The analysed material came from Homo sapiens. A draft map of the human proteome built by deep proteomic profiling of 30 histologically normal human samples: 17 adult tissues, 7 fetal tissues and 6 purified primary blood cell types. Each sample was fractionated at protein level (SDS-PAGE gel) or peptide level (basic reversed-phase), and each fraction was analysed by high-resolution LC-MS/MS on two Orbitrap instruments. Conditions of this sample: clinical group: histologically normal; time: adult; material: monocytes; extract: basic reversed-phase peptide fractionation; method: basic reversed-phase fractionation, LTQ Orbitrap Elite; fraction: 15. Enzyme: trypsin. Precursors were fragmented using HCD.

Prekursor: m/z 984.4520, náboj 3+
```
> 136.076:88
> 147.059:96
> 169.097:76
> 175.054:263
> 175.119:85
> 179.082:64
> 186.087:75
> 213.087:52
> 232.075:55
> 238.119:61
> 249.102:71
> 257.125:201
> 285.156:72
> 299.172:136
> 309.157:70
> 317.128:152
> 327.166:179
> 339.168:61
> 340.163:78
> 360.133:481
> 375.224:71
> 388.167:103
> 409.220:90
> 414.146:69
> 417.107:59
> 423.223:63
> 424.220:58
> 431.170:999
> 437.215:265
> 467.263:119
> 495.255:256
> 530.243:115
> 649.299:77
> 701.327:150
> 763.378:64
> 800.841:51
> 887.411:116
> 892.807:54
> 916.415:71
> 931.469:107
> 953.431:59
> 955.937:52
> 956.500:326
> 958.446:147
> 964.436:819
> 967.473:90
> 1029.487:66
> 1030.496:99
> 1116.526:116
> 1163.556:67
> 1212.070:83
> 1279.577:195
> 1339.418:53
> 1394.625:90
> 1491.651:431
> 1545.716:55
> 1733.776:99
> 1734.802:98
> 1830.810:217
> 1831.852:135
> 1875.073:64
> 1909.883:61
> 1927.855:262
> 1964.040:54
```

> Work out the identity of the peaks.
175.12 y1 +R; 701.33 y5; 887.41 y6 +W; 958.45 y7 +A; 1029.49 y8 +A; 1116.53 y9 +S; 1279.58 y10 +Y; 1394.63 y11 +D; 1491.65 y12 +P; 1733.78 y15 +GGQ; 1830.81 y16 +P; 1927.86 y17 +P; 964.44 y17++; 175.05 b1 +[+43.0058]-M; 232.08 b2 +G; 360.13 b3 +Q; 431.17 b4 +A; 530.24 b5 +V; 1909.88 y17-H2O; 955.94 y17-NH3++; 414.15 b4-NH3; 147.06 a1; 169.10 internal PA; 186.09 internal GQ; 213.09 internal PD; 257.13 internal GQA; 299.17 internal QAV; 309.16 internal PPGG; 327.17 internal APTG; 340.16 internal PGGQ; 424.22 internal PAPTG; 437.22 internal PPGGQ; 495.26 internal PAPTGA; 136.08 imm(Y)

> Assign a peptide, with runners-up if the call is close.
[+43.0058]-MGQAVPAPTGAPPGGQPDYSAAWAEYYR, 99%

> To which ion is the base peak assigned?
m/z: 431.170 | Ion: b4 | Description: the first 4 residues (MGQA), charge 1+

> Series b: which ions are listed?
b1, b2, b3, b4 and b5.